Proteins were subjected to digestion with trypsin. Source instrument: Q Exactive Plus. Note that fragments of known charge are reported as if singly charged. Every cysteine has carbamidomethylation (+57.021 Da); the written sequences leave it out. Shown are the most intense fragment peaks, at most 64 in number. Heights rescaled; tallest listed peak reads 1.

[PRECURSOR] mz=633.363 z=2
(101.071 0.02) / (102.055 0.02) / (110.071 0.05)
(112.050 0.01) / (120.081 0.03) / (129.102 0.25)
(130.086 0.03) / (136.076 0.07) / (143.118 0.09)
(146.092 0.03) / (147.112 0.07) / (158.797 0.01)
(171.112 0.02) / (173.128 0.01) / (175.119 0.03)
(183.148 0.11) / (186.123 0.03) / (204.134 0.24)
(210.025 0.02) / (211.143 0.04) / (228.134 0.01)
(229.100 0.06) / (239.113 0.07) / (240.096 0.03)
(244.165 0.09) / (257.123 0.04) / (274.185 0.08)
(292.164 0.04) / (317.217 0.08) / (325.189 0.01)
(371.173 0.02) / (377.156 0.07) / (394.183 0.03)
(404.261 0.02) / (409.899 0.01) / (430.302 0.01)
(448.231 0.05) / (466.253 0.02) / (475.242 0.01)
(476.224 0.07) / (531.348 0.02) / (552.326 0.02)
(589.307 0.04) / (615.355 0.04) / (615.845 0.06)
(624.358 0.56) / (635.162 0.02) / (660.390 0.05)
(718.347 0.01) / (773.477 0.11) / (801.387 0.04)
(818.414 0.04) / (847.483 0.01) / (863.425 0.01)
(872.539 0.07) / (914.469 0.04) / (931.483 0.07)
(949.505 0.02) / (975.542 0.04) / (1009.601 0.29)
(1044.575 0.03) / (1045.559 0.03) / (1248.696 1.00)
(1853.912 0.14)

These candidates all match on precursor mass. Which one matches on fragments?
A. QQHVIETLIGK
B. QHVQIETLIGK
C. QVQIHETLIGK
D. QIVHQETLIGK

A
Matched b and y ions stand at 12 for A, 8 for B, 8 for C and 7 for D.

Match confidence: confident
Annotation:
| m/z | ion |
|---|---|
| 147.112 | y1 |
| 204.134 | y2 |
| 317.217 | y3 |
| 430.302 | y4 |
| 531.348 | y5 |
| 660.390 | y6 |
| 773.477 | y7 |
| 872.539 | y8 |
| 1009.601 | y9 |
| 257.123 | b2 |
| 394.183 | b3 |
| 949.505 | b8 |
| 129.102 | y1-H2O |
| 130.086 | y1-NH3 |
| 186.123 | y2-H2O |
| 239.113 | b2-H2O |
| 240.096 | b2-NH3 |
| 377.156 | b3-NH3 |
| 475.242 | b4-H2O |
| 476.224 | b4-NH3 |
| 589.307 | b5-NH3 |
| 718.347 | b6-NH3 |
| 818.414 | b7-H2O |
| 466.253 | b8-H2O^2 |
| 1044.575 | b9-H2O |
| 1045.559 | b9-NH3 |
| 101.071 | a1 |
| 624.358 | precursor-H2O^2 |
| 143.118 | int. IG-CO |
| 171.112 | int. IG |
| 102.055 | E immonium |
| 110.071 | H immonium |